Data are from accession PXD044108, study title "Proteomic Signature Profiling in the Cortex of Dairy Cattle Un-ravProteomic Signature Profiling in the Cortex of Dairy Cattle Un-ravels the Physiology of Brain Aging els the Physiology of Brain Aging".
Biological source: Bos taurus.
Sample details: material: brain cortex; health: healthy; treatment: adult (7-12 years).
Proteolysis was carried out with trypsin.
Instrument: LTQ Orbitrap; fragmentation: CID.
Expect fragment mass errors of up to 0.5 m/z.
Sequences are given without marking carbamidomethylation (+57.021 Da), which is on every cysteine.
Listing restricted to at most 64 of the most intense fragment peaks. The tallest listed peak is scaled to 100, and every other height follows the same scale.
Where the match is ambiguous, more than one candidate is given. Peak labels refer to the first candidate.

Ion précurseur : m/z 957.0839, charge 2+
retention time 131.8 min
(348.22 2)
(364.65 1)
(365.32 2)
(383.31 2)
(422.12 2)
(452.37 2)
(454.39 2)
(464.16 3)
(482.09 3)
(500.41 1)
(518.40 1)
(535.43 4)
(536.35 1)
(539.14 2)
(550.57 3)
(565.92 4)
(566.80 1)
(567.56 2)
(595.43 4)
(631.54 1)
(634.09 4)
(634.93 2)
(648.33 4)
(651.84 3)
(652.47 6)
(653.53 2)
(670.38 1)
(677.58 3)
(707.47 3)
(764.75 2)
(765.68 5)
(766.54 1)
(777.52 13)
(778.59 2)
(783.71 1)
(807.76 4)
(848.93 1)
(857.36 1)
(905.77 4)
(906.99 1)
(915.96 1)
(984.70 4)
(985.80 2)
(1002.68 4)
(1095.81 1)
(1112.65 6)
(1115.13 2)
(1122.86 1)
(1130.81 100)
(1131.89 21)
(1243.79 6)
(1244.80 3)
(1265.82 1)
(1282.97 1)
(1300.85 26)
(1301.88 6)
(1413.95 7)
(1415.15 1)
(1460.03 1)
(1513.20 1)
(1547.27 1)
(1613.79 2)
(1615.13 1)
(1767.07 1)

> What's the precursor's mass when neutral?
M = (m/z − 1.00728) × 2 = 1912.153 Da.

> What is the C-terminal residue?
K, lysine.

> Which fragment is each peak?
454.39 → y4
567.56 → y5
777.52 → y7
905.77 → y8
1130.81 → y10
565.92 → y10 2+
1243.79 → y11
1300.85 → y12
1413.95 → y13
707.47 → y13 2+
807.76 → y15 2+
1460.03 → b14
1767.07 → b17
1112.65 → y10-H2O
595.43 → b6-H2O
652.47 → b7-H2O
765.68 → b8-H2O
653.53 → b7-H2O M+1
766.54 → b8-H2O M+1
778.59 → y7 M+1
1131.89 → y10 M+1
1244.80 → y11 M+1
1301.88 → y12 M+1
1415.15 → y13 M+1

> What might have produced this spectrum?
SLVTVLGIPQKPIISGYK
Estimated probability: 99%
Alternative assignments: nothing close

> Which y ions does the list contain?
y4, y5, y7, y8, y10, y11, y12, y13 and y15.

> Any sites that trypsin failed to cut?
Missed cleavages: none.

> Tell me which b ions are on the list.
b14 and b17.

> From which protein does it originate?
Cell adhesion molecule 3 (CADM3, A0A3Q1M7P7), residues 159 to 176.